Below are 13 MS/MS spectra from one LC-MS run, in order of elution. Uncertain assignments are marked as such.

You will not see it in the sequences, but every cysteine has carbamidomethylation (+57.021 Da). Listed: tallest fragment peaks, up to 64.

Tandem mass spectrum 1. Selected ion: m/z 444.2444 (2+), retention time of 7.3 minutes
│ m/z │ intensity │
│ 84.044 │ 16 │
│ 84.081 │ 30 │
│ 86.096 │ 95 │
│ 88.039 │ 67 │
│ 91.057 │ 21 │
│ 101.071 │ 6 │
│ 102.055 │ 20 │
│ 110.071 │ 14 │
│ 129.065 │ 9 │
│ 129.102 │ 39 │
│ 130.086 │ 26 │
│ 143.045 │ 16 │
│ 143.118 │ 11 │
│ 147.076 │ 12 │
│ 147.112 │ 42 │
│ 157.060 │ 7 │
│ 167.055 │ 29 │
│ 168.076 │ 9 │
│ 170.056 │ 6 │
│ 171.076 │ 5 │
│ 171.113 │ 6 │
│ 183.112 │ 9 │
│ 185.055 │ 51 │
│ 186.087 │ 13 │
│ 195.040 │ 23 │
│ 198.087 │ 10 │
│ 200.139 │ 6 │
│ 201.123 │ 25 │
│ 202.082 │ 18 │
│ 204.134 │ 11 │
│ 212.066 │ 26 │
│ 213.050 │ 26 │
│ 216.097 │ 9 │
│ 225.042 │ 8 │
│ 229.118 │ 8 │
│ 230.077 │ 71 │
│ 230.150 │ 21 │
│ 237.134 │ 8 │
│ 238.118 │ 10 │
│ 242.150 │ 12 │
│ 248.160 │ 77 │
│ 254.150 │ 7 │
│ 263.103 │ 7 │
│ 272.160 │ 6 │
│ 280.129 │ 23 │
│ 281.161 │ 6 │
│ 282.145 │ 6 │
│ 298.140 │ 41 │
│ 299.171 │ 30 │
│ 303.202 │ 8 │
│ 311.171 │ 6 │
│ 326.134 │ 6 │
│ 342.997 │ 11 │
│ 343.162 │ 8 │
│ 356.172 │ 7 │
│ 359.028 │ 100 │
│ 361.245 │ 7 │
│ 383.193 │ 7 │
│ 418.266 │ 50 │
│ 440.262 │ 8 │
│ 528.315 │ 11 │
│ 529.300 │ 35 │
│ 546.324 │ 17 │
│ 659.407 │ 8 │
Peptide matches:
* SAVTTVVNP 50%
* IGTSTSPPK 5%
The evidence is split between these peptides.
Labelled peaks under the best match:
- 230.150: a3
- 311.171: y3-H2O
- 529.300: y5

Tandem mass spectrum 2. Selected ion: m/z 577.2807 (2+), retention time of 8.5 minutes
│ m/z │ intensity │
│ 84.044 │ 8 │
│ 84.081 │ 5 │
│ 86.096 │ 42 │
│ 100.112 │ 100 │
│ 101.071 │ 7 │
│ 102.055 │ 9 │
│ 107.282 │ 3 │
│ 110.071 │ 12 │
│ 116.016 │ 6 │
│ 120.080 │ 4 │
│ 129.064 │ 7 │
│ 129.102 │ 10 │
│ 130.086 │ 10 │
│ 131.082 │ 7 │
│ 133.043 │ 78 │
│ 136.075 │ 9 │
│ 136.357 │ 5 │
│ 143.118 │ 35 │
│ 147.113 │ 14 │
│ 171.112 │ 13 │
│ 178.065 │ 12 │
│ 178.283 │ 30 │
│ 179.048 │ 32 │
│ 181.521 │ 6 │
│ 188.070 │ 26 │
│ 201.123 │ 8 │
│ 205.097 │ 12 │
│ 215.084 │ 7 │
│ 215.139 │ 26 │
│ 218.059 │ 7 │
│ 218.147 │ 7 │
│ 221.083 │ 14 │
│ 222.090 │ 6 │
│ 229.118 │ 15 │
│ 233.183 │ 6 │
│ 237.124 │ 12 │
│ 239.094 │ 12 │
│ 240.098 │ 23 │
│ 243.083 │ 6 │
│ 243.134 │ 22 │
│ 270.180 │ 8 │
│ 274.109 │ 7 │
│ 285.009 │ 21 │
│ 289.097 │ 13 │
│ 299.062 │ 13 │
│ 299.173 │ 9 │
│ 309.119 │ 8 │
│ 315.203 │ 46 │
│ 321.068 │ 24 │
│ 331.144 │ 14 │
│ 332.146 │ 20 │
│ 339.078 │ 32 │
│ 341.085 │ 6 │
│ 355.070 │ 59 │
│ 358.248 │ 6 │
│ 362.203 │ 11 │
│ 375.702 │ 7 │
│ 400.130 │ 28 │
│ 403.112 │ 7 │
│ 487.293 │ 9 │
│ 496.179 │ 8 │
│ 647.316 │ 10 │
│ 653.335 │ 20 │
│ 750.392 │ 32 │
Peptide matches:
* LETYCATPAK 85%
Labelled peaks:
- 84.044: immonium E-H2O
- 84.081: immonium K-NH3
- 86.096: immonium L/I
- 102.055: immonium E
- 129.102: y1-H2O
- 130.086: y1-NH3
- 133.043: immonium C(cam)
- 136.075: immonium Y
- 147.113: y1
- 201.123: y2-NH3
- 215.139: a2
- 218.147: y2
- 243.134: b2
- 315.203: y3
- 487.293: y5
- 647.316: y6

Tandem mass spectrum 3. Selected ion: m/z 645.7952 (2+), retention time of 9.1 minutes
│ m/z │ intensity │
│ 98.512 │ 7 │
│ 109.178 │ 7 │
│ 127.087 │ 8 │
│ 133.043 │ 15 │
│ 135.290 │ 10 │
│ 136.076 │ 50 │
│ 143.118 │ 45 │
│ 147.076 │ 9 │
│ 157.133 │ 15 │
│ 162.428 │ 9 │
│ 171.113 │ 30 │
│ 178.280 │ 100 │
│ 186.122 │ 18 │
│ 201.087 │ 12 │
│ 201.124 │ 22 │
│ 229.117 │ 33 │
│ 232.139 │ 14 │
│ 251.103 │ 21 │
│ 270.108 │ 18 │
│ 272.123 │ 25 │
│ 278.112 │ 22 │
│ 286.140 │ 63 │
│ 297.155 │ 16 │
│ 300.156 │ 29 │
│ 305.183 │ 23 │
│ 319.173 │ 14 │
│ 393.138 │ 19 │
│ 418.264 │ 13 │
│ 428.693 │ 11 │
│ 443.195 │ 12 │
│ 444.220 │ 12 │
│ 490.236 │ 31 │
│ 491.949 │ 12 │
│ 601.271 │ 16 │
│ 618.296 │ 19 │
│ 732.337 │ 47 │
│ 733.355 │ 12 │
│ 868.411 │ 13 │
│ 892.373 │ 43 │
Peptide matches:
* GLDLCNQGNSGR 99%
Labelled peaks:
- 133.043: immonium C(cam)
- 143.118: a2
- 171.113: b2
- 232.139: y2
- 286.140: b3
- 319.173: y3
- 490.236: y5
- 601.271: y6-NH3
- 618.296: y6
- 732.337: y7
- 892.373: y8

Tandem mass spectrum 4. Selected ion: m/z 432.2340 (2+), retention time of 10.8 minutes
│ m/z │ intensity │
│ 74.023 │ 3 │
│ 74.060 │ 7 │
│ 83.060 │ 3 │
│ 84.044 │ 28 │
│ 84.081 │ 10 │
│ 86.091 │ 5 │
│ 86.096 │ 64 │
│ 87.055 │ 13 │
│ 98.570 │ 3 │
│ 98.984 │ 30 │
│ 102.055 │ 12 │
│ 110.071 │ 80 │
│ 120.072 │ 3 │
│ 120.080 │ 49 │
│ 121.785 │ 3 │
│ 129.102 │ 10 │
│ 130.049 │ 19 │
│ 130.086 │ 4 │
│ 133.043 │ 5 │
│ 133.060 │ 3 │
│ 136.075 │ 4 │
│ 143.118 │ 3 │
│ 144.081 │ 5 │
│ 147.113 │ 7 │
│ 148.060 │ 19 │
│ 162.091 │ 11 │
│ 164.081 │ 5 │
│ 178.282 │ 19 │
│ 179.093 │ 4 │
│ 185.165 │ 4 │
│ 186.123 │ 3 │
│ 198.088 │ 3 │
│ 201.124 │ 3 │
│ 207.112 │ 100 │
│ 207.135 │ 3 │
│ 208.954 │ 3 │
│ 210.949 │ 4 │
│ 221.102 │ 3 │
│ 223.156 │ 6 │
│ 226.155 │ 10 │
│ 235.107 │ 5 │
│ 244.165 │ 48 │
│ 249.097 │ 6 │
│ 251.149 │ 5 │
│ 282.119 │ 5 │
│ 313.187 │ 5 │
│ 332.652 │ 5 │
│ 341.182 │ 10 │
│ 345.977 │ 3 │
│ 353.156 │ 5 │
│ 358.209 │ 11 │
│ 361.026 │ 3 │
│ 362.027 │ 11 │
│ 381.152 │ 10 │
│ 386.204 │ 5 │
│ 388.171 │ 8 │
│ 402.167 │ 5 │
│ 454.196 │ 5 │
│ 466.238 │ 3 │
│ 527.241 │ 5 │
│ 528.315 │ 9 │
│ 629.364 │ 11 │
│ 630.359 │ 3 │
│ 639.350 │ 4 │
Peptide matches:
* SFTGLNPK 95%
Labelled peaks:
- 74.060: immonium T
- 84.081: immonium K-NH3
- 86.096: immonium L/I
- 87.055: immonium N
- 120.080: immonium F
- 129.102: y1-H2O
- 130.086: y1-NH3
- 147.113: y1
- 207.112: a2
- 226.155: y2-H2O
- 235.107: b2
- 244.165: y2
- 341.182: y3-NH3
- 358.209: y3
- 386.204: int TGLN
- 528.315: y5
- 629.364: y6

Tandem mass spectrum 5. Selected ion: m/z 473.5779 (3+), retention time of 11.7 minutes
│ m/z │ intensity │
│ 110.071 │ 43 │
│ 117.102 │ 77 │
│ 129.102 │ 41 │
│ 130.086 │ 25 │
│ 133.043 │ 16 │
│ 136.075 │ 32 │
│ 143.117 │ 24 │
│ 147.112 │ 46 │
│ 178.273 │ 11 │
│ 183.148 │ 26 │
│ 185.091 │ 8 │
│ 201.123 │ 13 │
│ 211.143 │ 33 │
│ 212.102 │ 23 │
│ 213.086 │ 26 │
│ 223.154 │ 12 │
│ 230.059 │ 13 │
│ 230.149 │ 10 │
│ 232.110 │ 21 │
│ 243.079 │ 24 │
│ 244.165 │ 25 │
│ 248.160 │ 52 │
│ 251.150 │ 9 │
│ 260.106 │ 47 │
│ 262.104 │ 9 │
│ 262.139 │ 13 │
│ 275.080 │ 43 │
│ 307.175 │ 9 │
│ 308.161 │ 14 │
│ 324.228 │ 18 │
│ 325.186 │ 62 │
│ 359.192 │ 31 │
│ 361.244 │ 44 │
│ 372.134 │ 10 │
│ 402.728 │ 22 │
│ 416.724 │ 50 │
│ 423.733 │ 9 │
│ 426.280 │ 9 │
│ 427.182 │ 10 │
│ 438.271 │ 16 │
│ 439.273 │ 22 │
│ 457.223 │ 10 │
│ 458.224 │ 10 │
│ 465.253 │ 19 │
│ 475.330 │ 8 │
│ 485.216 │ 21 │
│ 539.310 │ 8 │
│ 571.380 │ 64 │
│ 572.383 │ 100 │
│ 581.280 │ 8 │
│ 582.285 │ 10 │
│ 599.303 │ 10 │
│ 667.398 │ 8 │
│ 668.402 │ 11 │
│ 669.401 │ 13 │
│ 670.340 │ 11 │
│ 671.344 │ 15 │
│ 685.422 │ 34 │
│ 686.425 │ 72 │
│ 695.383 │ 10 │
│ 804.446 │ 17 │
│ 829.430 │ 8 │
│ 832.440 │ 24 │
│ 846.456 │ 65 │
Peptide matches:
* HLGRPDGVPMPDK 99%
Labelled peaks:
- 110.071: immonium H
- 129.102: y1-H2O
- 130.086: y1-NH3
- 147.112: y1
- 223.154: a2
- 251.150: b2
- 262.139: y2
- 359.192: y3
- 416.724: b8++
- 465.253: b9++
- 804.446: a8
- 832.440: b8

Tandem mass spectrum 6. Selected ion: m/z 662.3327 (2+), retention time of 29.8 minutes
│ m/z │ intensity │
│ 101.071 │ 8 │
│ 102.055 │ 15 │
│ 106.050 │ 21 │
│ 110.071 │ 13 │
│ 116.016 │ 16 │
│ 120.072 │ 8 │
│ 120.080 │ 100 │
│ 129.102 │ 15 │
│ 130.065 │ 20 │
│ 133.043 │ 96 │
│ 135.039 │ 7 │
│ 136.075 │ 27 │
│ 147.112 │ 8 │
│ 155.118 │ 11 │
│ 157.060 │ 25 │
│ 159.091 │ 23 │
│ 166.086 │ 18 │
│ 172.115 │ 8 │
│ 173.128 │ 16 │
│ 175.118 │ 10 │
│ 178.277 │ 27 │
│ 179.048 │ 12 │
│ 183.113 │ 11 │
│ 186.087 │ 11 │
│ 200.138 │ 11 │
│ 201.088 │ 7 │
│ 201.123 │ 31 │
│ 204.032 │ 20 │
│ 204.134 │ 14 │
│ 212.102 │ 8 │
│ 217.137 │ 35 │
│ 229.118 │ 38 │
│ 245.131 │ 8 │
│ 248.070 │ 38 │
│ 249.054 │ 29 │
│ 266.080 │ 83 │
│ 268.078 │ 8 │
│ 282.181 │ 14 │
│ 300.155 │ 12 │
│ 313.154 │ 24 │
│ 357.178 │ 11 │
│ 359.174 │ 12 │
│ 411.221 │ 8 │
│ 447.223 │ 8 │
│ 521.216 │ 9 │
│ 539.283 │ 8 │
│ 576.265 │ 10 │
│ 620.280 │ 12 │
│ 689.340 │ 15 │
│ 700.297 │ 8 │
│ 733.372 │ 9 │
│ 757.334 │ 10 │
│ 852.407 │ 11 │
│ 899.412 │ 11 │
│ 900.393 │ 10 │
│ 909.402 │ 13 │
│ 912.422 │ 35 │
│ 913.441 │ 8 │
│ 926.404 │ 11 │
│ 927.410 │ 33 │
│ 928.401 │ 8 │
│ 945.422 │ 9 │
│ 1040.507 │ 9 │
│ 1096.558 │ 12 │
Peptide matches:
* MLNLYIENEGK 90%
Labelled peaks:
- 102.055: immonium E
- 129.102: y1-H2O
- 136.075: immonium Y
- 147.112: y1
- 204.134: y2
- 217.137: a2
- 245.131: b2
- 359.174: b3
- 447.223: y4
- 576.265: y5
- 689.340: y6
- 852.407: y7

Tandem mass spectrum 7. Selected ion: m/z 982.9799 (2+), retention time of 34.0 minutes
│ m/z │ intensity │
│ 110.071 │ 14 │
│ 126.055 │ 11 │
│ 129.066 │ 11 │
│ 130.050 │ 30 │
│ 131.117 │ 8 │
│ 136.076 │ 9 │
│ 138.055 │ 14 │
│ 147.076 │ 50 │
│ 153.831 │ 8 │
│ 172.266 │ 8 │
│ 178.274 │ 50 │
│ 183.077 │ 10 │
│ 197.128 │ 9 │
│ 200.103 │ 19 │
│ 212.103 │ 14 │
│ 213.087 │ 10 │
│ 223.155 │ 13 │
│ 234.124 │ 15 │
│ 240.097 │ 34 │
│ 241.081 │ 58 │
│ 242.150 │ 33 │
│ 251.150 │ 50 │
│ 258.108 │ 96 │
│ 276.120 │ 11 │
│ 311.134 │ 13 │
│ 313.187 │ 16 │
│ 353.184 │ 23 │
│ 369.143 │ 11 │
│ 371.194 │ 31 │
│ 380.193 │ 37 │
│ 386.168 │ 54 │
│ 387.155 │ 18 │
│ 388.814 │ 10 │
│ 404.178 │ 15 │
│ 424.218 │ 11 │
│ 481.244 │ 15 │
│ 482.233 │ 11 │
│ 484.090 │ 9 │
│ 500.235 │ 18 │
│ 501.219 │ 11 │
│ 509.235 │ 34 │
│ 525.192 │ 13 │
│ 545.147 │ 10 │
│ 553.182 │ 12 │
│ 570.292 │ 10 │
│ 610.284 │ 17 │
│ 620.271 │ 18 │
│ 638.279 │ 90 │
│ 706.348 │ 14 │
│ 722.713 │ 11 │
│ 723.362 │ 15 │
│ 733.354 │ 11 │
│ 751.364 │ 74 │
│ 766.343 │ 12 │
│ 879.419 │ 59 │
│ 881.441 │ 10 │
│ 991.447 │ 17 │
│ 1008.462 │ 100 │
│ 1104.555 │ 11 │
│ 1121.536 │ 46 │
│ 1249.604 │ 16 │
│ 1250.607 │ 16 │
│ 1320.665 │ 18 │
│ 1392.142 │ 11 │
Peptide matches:
* LHEEEIQELQAQIQEQ 99%
Labelled peaks:
- 110.071: immonium H
- 129.066: y1-H2O
- 130.050: y1-NH3
- 147.076: y1
- 200.103: int QA
- 223.155: a2
- 242.150: int IQ
- 251.150: b2
- 258.108: y2-H2O
- 276.120: y2
- 313.187: int LQA
- 353.184: int EIQ-H2O
- 371.194: int EIQ
- 380.193: b3
- 386.168: y3-H2O
- 387.155: y3-NH3
- 404.178: y3
- 500.235: y4-NH3
- 501.219: int EEEI
- 509.235: b4
- 525.192: int HEEE
- 610.284: a5
- 620.271: b5-H2O
- 638.279: b5
- 723.362: a6
- 733.354: b6-H2O
- 751.364: b6
- 879.419: b7
- 991.447: b8-NH3
- 1008.462: b8
- 1121.536: b9
- 1249.604: b10
- 1250.607: b10 isotope

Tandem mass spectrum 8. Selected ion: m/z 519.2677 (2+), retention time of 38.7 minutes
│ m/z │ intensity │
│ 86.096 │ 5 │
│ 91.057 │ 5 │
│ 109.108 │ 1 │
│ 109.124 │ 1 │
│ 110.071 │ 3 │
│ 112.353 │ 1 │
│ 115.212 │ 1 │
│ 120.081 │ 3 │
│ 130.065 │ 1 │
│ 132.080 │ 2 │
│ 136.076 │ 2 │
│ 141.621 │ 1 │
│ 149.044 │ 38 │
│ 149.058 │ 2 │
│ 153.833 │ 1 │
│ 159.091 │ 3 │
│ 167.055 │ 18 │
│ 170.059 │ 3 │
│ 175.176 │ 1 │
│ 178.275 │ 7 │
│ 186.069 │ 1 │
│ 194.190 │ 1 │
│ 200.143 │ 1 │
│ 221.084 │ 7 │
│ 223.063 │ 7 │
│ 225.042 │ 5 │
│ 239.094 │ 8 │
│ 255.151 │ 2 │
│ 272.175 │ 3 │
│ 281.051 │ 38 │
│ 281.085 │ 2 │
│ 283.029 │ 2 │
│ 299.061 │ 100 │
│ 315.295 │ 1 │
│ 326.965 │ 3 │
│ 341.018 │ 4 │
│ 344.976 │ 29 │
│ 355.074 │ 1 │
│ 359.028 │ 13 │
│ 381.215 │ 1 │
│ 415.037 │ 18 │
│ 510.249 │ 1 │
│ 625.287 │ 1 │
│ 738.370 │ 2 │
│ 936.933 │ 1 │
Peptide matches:
* WLLDESFK 70%
Labelled peaks:
- 86.096: immonium L/I
- 120.081: immonium F
- 159.091: immonium W
- 272.175: a2
- 381.215: y3
- 510.249: y4
- 625.287: y5
- 738.370: y6

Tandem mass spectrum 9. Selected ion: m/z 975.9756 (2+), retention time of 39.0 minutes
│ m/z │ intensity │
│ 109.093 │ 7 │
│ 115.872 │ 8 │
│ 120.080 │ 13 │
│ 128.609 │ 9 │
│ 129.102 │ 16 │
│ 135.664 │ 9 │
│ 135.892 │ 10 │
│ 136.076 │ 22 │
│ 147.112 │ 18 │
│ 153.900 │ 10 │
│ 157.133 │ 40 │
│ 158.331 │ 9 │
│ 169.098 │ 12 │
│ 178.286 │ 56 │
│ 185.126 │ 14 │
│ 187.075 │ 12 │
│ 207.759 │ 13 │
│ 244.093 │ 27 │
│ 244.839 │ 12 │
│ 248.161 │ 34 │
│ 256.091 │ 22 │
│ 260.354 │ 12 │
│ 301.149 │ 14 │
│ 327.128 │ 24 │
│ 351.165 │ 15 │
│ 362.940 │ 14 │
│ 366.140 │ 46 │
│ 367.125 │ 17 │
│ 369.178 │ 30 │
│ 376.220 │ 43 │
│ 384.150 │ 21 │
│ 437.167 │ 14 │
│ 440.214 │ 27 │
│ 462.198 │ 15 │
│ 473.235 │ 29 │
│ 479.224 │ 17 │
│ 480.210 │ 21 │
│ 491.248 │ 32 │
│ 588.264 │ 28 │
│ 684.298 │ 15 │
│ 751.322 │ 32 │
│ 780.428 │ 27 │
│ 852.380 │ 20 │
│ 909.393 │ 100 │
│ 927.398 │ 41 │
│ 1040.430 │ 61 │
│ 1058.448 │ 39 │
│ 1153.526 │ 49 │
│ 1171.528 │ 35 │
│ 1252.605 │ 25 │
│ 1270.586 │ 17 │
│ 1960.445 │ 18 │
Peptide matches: unknown

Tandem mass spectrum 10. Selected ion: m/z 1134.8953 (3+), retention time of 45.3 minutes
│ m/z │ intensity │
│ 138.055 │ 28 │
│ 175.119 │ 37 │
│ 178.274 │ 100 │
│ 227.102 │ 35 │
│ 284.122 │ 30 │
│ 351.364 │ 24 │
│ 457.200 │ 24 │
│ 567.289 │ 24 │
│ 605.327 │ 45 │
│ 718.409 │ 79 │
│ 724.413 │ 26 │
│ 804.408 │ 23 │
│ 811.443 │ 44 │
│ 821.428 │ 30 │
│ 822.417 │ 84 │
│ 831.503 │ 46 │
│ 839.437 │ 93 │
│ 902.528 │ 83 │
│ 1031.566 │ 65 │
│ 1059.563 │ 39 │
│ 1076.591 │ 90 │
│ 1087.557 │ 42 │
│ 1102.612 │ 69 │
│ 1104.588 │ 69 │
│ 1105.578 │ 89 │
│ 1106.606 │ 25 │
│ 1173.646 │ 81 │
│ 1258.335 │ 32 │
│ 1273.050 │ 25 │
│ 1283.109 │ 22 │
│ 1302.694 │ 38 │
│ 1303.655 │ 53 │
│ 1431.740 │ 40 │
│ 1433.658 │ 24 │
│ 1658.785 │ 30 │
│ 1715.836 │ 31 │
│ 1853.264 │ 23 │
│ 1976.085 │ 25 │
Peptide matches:
* QALDRPASPPAPSGSQQGPEEEAAEALLTETVR 90%
Labelled peaks:
- 175.119: y1
- 227.102: int PE
- 284.122: int GPE
- 567.289: b5-NH3
- 605.327: y5
- 718.409: y6
- 811.443: a8
- 821.428: b8-H2O
- 822.417: b8-NH3
- 831.503: y7
- 839.437: b8
- 902.528: y8
- 1031.566: y9
- 1076.591: a11
- 1087.557: b11-NH3
- 1102.612: y10
- 1104.588: b11
- 1173.646: y11
- 1302.694: y12
- 1431.740: y13

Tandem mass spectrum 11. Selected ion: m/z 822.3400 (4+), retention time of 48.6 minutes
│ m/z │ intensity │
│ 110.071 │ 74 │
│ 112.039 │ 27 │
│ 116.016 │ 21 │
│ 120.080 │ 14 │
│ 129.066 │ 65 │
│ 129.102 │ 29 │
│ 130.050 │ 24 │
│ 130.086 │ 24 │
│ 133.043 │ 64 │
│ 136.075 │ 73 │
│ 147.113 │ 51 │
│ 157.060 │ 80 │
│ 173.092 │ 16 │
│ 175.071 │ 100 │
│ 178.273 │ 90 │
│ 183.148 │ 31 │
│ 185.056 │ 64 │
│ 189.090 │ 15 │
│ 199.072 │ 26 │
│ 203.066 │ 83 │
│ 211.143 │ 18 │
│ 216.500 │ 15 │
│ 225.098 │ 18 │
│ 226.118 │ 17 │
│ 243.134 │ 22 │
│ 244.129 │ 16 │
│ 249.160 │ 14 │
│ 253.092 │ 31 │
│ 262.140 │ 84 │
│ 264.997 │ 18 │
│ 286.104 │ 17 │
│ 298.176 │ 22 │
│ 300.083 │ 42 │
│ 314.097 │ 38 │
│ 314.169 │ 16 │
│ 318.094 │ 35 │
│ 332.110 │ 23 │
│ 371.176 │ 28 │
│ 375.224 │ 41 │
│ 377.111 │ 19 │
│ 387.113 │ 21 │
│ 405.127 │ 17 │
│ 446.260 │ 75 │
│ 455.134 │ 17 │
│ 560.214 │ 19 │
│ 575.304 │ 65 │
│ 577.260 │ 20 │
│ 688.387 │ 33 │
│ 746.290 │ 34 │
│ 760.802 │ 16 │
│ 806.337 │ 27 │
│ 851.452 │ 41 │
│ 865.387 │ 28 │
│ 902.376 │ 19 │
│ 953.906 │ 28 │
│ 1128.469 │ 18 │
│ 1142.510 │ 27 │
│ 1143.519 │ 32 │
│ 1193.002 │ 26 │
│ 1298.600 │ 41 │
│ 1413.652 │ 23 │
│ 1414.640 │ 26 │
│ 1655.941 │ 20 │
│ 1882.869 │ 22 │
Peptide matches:
* N(deam)SDSECPLSHDGYCLHDGVCMYIEALDK 90%
Labelled peaks:
- 110.071: immonium H
- 129.102: y1-H2O
- 130.086: y1-NH3
- 133.043: immonium C(cam)
- 136.075: immonium Y
- 147.113: y1
- 175.071: a2
- 183.148: int PL-CO
- 185.056: b2-H2O
- 203.066: b2
- 211.143: int PL
- 225.098: int SH
- 243.134: int IE
- 244.129: y2-H2O
- 253.092: int HD
- 262.140: y2
- 298.176: int PLS
- 300.083: b3-H2O
- 314.097: int DSE-H2O
- 314.169: int IEA
- 318.094: b3
- 332.110: int DSE
- 371.176: int CPL
- 375.224: y3
- 377.111: int SEC
- 387.113: b4-H2O
- 405.127: b4
- 446.260: y4
- 575.304: y5
- 688.387: y6
- 851.452: y7
- 1142.510: y9
- 1143.519: y9 isotope
- 1298.600: y11
- 1413.652: y12

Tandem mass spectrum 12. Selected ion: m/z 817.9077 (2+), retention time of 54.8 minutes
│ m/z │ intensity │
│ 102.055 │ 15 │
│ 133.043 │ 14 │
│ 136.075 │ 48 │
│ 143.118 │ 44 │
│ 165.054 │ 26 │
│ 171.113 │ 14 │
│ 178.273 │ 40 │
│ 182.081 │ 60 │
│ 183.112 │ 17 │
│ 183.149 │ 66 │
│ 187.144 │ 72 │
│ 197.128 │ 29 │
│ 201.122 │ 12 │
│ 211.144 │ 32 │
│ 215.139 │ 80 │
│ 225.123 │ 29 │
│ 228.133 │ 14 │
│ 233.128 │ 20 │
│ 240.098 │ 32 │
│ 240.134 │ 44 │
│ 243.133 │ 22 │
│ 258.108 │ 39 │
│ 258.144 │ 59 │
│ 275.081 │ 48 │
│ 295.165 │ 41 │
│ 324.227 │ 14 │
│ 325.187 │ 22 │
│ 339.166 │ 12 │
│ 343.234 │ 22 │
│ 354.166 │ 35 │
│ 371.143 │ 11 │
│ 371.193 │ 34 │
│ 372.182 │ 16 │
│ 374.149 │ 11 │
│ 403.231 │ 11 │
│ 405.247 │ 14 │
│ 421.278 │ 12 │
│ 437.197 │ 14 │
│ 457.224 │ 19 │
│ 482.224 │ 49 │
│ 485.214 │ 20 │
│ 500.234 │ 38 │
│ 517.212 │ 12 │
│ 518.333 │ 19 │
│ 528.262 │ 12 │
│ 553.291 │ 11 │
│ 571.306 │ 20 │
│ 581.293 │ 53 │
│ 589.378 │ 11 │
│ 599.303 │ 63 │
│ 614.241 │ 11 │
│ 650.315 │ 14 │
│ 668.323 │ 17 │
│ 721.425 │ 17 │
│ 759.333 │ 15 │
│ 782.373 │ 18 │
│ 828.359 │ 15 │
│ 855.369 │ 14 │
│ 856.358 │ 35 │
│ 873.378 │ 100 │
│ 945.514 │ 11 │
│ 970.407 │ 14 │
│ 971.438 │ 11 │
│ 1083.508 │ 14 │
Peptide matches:
* ELEQVCNPIISGLY 99%
Labelled peaks:
- 102.055: a1
- 133.043: immonium C(cam)
- 136.075: immonium Y
- 143.118: int GL-CO
- 171.113: int GL
- 182.081: y1
- 183.112: int IS-H2O
- 183.149: int PI-CO
- 201.122: int IS
- 211.144: int PI
- 215.139: a2
- 225.123: b2-H2O
- 228.133: int QV
- 240.098: int EQ-H2O
- 240.134: int ISG-H2O
- 243.133: b2
- 258.108: int EQ
- 258.144: int ISG
- 275.081: int CN
- 295.165: y2
- 324.227: int PII
- 325.187: int NPI
- 354.166: b3-H2O
- 371.193: int LEQ
- 374.149: int VCN
- 482.224: b4-H2O
- 485.214: int CNPI
- 500.234: b4
- 571.306: a5
- 581.293: b5-H2O
- 599.303: b5
- 759.333: b6
- 855.369: b7-H2O
- 873.378: b7
- 1083.508: b9

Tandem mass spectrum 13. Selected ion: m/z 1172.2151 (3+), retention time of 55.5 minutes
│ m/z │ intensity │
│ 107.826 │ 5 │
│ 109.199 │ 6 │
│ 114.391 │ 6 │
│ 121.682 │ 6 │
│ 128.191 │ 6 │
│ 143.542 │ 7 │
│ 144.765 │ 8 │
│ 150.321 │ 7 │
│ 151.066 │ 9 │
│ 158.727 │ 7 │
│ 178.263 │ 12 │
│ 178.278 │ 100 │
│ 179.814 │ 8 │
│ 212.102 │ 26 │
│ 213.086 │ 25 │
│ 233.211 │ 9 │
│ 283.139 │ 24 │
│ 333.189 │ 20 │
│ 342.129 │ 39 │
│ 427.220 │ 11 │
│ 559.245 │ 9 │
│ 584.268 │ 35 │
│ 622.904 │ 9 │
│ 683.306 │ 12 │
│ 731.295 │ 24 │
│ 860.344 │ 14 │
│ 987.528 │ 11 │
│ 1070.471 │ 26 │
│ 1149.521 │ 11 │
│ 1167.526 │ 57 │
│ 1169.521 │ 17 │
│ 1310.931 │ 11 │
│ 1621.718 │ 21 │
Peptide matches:
* LGLGIDEDEVAAEEPNAAVPDEIPPLEGDED(-h2o)ASR 30%
* LGLGIDEDEVAAEEPNAAVPDEIPPLEGDE(-h2o)DASR 5%
Localization is not certain.
Labelled peaks under the best match:
- 283.139: int PNA
- 333.189: y3
- 342.129: int PDE
- 559.245: y5
- 584.268: y11++
- 731.295: y7
- 860.344: y8
- 1070.471: y10
- 1149.521: y11-H2O
- 1167.526: y11
- 1621.718: y15

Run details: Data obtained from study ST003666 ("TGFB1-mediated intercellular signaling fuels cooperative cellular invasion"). Biological source: Homo sapiens. The study asks how leader and follower cell subpopulations, isolated from a collectively invading cancer cell population by image-guided selection (SaGA), communicate during cooperative invasion. Conditioned media from the two subpopulations were compared by label-free proteomics to define differences in their secreted proteins. Sample details: material: conditioned medium; strain: leader subpopulation. Digestion protease: trypsin. Spectra were recorded on Thermo Orbitrap Fusion Lumos Tribrid using HCD fragmentation.